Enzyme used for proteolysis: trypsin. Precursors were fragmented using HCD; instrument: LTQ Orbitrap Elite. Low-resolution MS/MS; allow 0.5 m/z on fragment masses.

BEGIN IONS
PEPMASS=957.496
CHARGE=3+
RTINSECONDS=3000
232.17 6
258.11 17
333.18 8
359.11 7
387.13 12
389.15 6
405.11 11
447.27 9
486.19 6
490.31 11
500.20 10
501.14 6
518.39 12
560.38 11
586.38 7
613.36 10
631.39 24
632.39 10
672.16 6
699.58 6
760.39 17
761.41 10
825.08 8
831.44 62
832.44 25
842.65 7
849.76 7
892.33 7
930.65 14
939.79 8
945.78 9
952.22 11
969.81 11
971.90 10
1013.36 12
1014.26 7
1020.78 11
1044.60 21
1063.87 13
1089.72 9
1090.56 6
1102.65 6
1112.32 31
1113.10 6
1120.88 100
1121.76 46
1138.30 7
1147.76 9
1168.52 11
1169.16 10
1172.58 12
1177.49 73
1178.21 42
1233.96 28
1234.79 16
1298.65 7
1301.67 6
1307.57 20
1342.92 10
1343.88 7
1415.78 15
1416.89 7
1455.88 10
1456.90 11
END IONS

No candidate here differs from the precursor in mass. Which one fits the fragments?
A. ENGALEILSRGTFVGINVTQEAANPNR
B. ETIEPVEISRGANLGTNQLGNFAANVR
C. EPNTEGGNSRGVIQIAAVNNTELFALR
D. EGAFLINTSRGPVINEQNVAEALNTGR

The answer is D, EGAFLINTSRGPVINEQNVAEALNTGR.

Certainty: 99%
Peak assignments:
232.17	y2
333.18	y3
447.27	y4
560.38	y5
760.39	y7
831.44	y8
930.65	y9
1044.60	y10
1172.58	y11
1301.67	y12
1415.78	y13
969.81	y18++
1013.36	y19++
1063.87	y20++
1177.49	y22++
1233.96	y23++
1307.57	y24++
1342.92	y25++
258.11	b3
405.11	b4
518.39	b5
1089.72	b10
672.16	b13++
1455.88	b14
1020.78	b19++
699.58	y13-H2O++
387.13	b4-H2O
500.20	b5-H2O
490.31	a5
613.36	b6-H2O or y6-H2O
631.39	y6 or b6
1120.88	y21++ or b21++
761.41	y7 iso1
832.44	y8 iso1
1090.56	b10 iso1
1416.89	y13 iso1
1456.90	b14 iso1